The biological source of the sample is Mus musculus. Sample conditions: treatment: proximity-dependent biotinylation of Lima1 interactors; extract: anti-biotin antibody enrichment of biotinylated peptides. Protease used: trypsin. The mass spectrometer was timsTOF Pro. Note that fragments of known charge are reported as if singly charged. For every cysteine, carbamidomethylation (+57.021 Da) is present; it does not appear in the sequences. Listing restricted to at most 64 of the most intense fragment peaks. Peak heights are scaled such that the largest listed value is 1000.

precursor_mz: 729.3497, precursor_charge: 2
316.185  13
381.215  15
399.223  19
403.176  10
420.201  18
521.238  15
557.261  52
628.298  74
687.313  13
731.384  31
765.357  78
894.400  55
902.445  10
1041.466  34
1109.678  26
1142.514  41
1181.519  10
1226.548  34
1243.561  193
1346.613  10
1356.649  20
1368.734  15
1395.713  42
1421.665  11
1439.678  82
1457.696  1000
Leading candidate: TITTFEHAHNMR [near certain, 99%]
Mods: none | Calculated mass: 1456.6881 Da | Mass error: -2.3 ppm | Matched intensity: 86% | Cleavages seen: 9 of 11 | From protein: Elongation factor 2 (Eef2, P58252) | Location: 484-495 | Precursor neutral mass: 1456.685 Da | Specificity: one end was not made by the enzyme | Residues the ladder does not order: N10-R12
Assignments: 316.185 (b3), 399.223 (b4-H2O), 403.176 (y3-NH3), 420.201 (y3), 521.238 (y8++), 557.261 (y4), 628.298 (y5), 765.357 (y6), 894.400 (y7), 1041.466 (y8), 1142.514 (y9), 1226.548 (y10-NH3), 1243.561 (y10), 1356.649 (y11), 1457.696 (p)